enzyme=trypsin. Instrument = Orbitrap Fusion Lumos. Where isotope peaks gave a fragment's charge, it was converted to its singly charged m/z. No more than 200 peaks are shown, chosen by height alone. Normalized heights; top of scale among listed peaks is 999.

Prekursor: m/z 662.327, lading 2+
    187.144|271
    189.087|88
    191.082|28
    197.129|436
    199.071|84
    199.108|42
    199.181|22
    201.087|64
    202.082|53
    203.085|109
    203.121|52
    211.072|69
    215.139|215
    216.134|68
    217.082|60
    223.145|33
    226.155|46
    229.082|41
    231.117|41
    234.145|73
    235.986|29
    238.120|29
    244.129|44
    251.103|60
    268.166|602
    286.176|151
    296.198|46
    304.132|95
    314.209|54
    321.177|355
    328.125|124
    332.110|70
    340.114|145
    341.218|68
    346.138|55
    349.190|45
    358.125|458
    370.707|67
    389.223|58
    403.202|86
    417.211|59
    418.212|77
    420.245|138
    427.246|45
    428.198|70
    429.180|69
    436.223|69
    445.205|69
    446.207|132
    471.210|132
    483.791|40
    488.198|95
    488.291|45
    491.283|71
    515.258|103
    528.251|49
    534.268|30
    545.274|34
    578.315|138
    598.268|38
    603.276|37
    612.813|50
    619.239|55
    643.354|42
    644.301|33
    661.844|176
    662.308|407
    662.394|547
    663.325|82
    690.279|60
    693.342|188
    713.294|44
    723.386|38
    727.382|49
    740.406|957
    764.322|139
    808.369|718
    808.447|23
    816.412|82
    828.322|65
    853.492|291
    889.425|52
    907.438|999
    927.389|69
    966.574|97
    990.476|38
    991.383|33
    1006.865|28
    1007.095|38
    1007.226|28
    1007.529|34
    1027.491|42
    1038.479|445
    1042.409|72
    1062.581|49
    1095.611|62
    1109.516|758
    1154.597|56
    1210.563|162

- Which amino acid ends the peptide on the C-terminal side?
  Lysine, symbol K.

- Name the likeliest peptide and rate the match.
  LTAMVDDSAVSSK
Posterior probability: 99%

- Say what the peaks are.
  234.145 (y2); 321.177 (y3); 420.245 (y4); 491.283 (y5); 578.315 (y6); 693.342 (y7); 808.369 (y8); 907.438 (y9); 1038.479 (y10); 1109.516 (y11); 1210.563 (y12); 215.139 (b2); 286.176 (b3); 216.134 (y2-H2O); 889.425 (y9-H2O); 197.129 (b2-H2O); 268.166 (b3-H2O); 187.144 (a2); 203.085 (AM internal); 203.121 (MV-CO internal); 231.117 (MV internal); 304.132 (TAM internal); 403.202 (TAMV internal)

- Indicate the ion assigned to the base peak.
  The identity of the m/z 907.438 peak is y9: the last 9 residues (VDDSAVSSK), charge 1+.

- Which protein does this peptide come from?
  Cell cycle protein kinase DBF2 (DBF2, P22204), residues 527 to 539.

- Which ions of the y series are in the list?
  y2, y3, y4, y5, y6, y7, y8, y9, y10, y11 and y12.

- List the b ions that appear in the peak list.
  b2 and b3.